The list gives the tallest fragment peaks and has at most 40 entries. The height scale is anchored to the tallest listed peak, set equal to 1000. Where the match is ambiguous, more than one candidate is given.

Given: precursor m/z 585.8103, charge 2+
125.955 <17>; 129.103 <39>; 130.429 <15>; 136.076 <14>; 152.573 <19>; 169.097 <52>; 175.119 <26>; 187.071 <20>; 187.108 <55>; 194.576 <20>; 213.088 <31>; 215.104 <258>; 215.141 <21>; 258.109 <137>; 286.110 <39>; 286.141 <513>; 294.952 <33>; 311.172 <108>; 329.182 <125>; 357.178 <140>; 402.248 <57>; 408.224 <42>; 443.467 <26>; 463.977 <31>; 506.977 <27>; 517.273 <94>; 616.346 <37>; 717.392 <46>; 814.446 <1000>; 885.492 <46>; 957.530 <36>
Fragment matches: 169.097 (int. AP); 175.119 (y1); 187.071 (int. DA); 187.108 (a2); 215.104 (b2); 258.109 (int. DAA); 286.141 (b3); 329.182 (a4); 357.178 (b4); 402.248 (y3); 517.273 (y4); 616.346 (y5); 717.392 (y6); 814.446 (y7)
Sequence: VDAAPTVDLNR
Confidence in the match: very high, 99%
Modifications: none; Precursor error: +1.7 ppm; Bonds covered: 8 of 10; Source protein: Keratin, type I cuticular Ha1 (KRT31, Q15323); Taxon: Homo sapiens; Order not shown by the fragments: V1-D2, L9-N10

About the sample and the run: Taxonomy: Homo sapiens. Dissociation method: HCD.